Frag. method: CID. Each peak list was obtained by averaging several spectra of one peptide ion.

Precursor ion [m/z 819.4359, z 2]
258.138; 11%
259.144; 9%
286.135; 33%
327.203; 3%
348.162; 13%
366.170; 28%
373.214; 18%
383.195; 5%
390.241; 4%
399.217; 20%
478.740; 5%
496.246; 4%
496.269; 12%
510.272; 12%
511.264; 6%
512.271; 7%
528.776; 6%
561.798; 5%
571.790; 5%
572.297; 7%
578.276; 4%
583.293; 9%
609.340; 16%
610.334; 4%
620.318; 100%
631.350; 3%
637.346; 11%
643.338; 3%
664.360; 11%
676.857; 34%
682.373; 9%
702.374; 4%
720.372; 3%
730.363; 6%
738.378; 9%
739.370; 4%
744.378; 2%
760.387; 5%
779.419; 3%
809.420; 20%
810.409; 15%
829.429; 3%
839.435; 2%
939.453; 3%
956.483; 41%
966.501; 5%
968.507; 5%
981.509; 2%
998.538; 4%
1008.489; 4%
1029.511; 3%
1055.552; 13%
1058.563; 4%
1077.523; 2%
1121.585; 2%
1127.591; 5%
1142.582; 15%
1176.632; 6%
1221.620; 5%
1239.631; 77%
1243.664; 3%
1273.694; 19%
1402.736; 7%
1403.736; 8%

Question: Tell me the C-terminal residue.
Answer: Arginine [R].

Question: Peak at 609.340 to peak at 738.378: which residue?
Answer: With a residue mass of 129.043, glutamate (E) matches the gap of 129.038.

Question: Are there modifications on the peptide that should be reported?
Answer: No, nothing to report.

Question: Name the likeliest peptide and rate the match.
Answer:
#1 DGLLPSVFAEVHPTR (confidence 0.99)

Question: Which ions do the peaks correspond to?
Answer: 620.318 -> y(11)(2+) | 1239.631 -> y(11) | 956.483 -> y(8) | 676.857 -> y(12)(2+) | 286.135 -> b(3) | 366.170 -> int. EVH | 399.217 -> b(4) | 809.420 -> y(7) | 373.214 -> y(3) | 609.340 -> y(5) | 810.409 -> prec-18(2+) | 1142.582 -> y(10) | 348.162 -> int. EVH-18 | 1055.552 -> y(9) | 496.269 -> b(5) | 510.272 -> y(4) | 664.360 -> b(7)-18 | 258.138 -> a(3) | 738.378 -> y(6) | 682.373 -> b(7) | 583.293 -> b(6) | 572.297 -> y(10)(2+) iso1 | 1221.620 -> y(11)-18 | 571.790 -> y(10)(2+) | 478.740 -> y(8)(2+) | 739.370 -> y(6) iso1 | 610.334 -> y(5) iso1 | 829.429 -> b(8) | 1029.511 -> b(10) | 720.372 -> y(6)-18 | 939.453 -> y(8)-17

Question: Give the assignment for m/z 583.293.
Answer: The ion observed at m/z 583.293 is b(6). It represents the first 6 residues (DGLLPS), charge 1+.

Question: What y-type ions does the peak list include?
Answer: y3, y4, y5, y6, y7, y8, y9, y10, y11 and y12.